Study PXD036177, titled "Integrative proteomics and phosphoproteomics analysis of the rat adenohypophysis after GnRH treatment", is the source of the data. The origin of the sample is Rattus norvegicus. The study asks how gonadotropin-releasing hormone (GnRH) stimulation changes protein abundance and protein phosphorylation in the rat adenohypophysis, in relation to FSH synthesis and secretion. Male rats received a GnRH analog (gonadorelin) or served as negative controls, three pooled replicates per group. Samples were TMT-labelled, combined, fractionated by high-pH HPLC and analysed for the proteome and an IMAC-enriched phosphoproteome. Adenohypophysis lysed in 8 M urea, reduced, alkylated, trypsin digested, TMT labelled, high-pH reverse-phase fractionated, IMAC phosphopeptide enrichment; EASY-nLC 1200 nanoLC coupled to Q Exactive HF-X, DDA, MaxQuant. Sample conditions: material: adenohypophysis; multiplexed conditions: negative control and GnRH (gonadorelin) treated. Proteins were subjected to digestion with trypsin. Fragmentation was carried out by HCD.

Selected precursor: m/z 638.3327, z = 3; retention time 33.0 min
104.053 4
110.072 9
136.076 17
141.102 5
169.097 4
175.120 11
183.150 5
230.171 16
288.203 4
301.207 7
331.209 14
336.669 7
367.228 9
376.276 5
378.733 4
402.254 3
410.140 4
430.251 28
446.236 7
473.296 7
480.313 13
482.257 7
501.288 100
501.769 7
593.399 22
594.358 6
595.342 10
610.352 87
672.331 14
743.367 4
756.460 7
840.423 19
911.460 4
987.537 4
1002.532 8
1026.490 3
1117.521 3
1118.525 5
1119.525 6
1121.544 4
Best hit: [TMT6plex]-HIIYMDAPAPEN[Deamidated]GVR
Conf.: 0.99
Runners-up: none found
Molecular formula: C82[13C]4H134N21[15N]O25S; Theoretical neutral mass: 1911.9716 Da; Error: +2.5 ppm; Share of listed intensity explained: 40%; Backbone bonds with an ion: 12 of 14; Measured neutral mass: 1911.976 Da
Fragment matches: y1 175.120, y3 331.209, y4 446.236, y6 672.331, y6++ 336.669, y7 743.367, y8 840.423, y9 911.460, y10 1026.490, b1 367.228, b2 480.313, b3 593.399, b4 756.460, b4++ 378.733, b6 1002.532, b6++ 501.769, internal-YMD 410.140, immonium M 104.053, immonium H 110.072, immonium Y 136.076, cleaved tag 230.171